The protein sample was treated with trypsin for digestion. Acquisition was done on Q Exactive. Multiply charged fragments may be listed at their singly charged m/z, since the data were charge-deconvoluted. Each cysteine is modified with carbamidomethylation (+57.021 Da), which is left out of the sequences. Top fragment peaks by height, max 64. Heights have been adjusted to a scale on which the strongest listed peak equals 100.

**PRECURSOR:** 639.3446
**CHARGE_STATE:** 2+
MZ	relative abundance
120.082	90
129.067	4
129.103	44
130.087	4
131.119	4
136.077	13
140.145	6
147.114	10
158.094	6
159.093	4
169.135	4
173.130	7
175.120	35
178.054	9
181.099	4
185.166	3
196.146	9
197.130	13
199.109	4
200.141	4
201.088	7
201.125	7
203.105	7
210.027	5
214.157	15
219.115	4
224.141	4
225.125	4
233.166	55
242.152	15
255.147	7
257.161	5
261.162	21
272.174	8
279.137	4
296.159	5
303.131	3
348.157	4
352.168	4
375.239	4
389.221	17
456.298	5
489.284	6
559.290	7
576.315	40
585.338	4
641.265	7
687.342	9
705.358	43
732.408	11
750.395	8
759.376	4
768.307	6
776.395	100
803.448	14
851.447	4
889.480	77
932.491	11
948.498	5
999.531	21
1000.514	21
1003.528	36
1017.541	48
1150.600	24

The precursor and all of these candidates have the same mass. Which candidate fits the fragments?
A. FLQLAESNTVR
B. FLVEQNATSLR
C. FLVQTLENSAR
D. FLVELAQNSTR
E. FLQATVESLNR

A
b and y ions that find a matching peak: 10 for A, 4 for B, 3 for C, 3 for D and 6 for E.

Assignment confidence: almost certain
Assigned peaks: imm F = 120.082, y1-NH3 = 158.094, int TV-CO = 173.130, y1 = 175.120, int AE = 201.088, int TV = 201.125, int LQ-CO = 214.157, a2 = 233.166, int LQ = 242.152, y2-NH3 = 257.161, b2 = 261.162, int SNT = 303.131, y3 = 375.239, b3 = 389.221, y4 = 489.284, y5-NH3 = 559.290, y5 = 576.315, y6-H2O = 687.342, y6 = 705.358, y7-NH3 = 759.376, y7 = 776.395, y8 = 889.480, y9-H2O = 999.531, y9-NH3 = 1000.514, y9 = 1017.541